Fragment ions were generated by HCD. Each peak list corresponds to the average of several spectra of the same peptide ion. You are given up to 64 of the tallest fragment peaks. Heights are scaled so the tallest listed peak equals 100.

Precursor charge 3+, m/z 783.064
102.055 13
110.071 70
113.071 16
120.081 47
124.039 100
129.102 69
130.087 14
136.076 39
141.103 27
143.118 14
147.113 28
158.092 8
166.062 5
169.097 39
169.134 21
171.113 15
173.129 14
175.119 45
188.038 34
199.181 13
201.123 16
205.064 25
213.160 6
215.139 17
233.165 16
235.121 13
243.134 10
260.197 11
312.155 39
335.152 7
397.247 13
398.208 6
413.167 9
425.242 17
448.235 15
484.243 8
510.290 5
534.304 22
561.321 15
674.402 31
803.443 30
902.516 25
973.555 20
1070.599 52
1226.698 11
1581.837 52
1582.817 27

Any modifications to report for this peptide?
Yes, the peptide carries oxidation on M2 and carbamidomethylation on C20.

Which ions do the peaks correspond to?
immonium E 102.055, immonium H 110.071, y1-NH3+ 158.092, y1+ 175.119, b2+ 205.064, internal PVD 312.155, y2+ 335.152, internal PEEG 413.167, internal PVDI 425.242, y3+ 448.235, internal PAVEL 510.290, y4+ 561.321, y5+ 674.402, y6+ 803.443, y7+ 902.516, y8+ 973.555, y9+ 1070.599, y11+ 1226.698, y14+ 1581.837, y14+ 13C 1582.817

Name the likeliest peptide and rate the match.
1. GM(ox)PVDIHPEEGVPAVELILC(cam)R, near certain, 99%

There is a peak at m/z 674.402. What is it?
Ion: y5+. m/z: 674.402. Corresponds to the last 5 residues (LILCR), charge 1+.

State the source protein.
DNA topoisomerase 4 subunit B (parE, P20083), residues 73 to 93.